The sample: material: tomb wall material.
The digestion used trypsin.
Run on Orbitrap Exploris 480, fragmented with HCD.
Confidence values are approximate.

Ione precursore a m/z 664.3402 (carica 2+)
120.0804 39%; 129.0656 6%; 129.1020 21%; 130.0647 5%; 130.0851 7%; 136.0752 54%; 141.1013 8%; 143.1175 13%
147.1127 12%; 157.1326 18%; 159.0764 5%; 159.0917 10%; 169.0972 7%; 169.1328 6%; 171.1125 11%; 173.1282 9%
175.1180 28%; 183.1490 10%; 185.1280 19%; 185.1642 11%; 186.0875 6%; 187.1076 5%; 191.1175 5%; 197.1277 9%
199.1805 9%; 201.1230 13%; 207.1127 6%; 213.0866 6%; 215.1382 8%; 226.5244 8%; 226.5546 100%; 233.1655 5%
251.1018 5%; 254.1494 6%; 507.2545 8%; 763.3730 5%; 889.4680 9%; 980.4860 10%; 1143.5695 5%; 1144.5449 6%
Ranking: {"LAYSSWLTMQK": 0.90}
PTMs: none
Monoisotopic mass: 1326.6642 Da
Precursor mass error: +1.2 ppm
Cleavages seen: 4 of 10
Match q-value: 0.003
Observed mass: 1326.666 Da
Order taken from the database: L1-A2, S4-L7, T8-Q10
Interpreted peaks:
147.1127	y1
507.2545	y4
980.4860	y8
185.1280	b2
129.1020	y1-18
130.0851	y1-17
157.1326	a2
136.0752	imm. Y
159.0917	imm. W